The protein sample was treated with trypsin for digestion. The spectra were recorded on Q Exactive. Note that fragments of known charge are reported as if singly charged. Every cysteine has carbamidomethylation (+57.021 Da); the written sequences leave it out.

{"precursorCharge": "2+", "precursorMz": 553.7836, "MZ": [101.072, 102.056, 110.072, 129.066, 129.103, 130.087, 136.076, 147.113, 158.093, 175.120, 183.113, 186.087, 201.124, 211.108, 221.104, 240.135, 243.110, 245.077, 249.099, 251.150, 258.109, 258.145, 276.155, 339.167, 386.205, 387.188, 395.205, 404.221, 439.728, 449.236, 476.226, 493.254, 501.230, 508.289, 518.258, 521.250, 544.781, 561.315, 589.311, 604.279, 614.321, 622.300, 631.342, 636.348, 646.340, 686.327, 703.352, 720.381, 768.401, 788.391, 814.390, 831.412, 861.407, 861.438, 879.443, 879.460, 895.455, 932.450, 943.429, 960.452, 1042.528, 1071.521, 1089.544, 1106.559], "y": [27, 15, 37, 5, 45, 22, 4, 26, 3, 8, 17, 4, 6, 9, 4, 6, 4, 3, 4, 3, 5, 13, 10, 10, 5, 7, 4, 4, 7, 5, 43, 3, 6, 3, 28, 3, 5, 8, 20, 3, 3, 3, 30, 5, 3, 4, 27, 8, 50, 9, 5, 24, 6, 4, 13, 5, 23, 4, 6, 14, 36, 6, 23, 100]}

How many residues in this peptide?
Residues: 9.

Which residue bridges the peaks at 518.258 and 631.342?
The interval measures 113.084 and matches leucine or isoleucine (L/I), residue mass 113.084.

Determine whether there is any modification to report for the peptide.
Modified: yes (cyclisation to pyroglutamate on the N-terminus).

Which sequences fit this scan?
(pyro)-QVQHLNQEK, probability 99%

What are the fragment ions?
101.07 is imm Q, 102.06 is imm E, 110.07 is imm H, 129.10 is y1-H2O, 130.09 is y1-NH3, 147.11 is y1, 183.11 is a2, 211.11 is b2, 243.11 is int NQ, 251.15 is int HL, 258.11 is int QE, 258.15 is y2-H2O, 276.16 is y2, 339.17 is b3, 386.21 is y3-H2O, 387.19 is y3-NH3, 439.73 is y7-H2O(2+), 476.23 is b4, 493.25 is int QHLN, 501.23 is y4-NH3, 518.26 is y4, 544.78 is precursor-H2O(2+), 561.32 is a5, 589.31 is b5, 614.32 is y5-NH3, 631.34 is y5, 686.33 is b6-NH3, 703.35 is b6, 768.40 is y6, 814.39 is b7-NH3, 831.41 is b7, 943.43 is b8-NH3, 960.45 is b8, 1106.56 is precursor

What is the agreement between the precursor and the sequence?
The calculated m/z comes out at 553.7831, for an error of +0.9 ppm.